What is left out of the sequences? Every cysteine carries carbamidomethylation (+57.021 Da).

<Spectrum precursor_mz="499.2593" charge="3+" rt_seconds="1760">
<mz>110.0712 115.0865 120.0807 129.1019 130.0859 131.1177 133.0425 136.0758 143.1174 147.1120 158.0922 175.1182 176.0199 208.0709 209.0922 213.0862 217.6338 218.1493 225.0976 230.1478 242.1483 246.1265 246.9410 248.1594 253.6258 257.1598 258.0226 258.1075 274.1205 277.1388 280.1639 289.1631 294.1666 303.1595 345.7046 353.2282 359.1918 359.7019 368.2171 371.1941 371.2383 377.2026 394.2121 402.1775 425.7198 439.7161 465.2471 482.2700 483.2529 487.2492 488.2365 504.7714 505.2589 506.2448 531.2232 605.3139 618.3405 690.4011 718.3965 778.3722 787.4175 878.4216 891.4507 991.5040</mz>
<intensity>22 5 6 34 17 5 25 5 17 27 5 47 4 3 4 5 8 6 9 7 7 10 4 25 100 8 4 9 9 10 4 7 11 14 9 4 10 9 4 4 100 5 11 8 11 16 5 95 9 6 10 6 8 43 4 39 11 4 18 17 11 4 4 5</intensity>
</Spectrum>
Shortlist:
#1 HRPDVLCLQETK	confident, 99%
Modified residues: only the fixed ones | Mass error: -3.5 ppm | Cleavages seen: 9 of 11 | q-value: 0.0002 | Protein match: Exodeoxyribonuclease III (xthA, A0A0K2GJN9) | Measured neutral mass: 1494.756 Da
Ions assigned: 110.0712 (imm. H); 129.1019 (y1-18); 130.0859 (y1-17); 133.0425 (imm. C(cam)); 147.1120 (y1); 213.0862 (internal PD); 230.1478 (y2-18); 242.1483 (internal LQ); 246.1265 (internal LC-28); 248.1594 (y2); 253.6258 (b4^2+); 258.1075 (internal QE); 274.1205 (internal LC); 277.1388 (b2-17); 294.1666 (b2); 303.1595 (b5^2+); 359.1918 (y3-18); 359.7019 (b6^2+); 377.2026 (y3); 402.1775 (internal CLQ); 439.7161 (b7^2+); 487.2492 (y4-18); 488.2365 (b4-18); 505.2589 (y4); 506.2448 (b4); 531.2232 (internal CLQE); 605.3139 (b5); 618.3405 (y5); 690.4011 (a6); 718.3965 (b6); 778.3722 (y6); 878.4216 (b7); 891.4507 (y7); 991.5040 (b8)

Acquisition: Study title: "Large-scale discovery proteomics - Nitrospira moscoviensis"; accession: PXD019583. The sample analysed here came from Nitrospira moscoviensis. Recorded for this sample: run type: fraction series; strain: M-1; genome: NZ_CP011801.1; material: cells; medium: NOB mineral salts medium with nitrite; setting: membrane bioreactor, steady state; extract: soluble protein fraction, high pH reversed-phase fractionated; fraction: high pH fraction 3. Enzyme: trypsin. What were the spectra measured on? Q Exactive.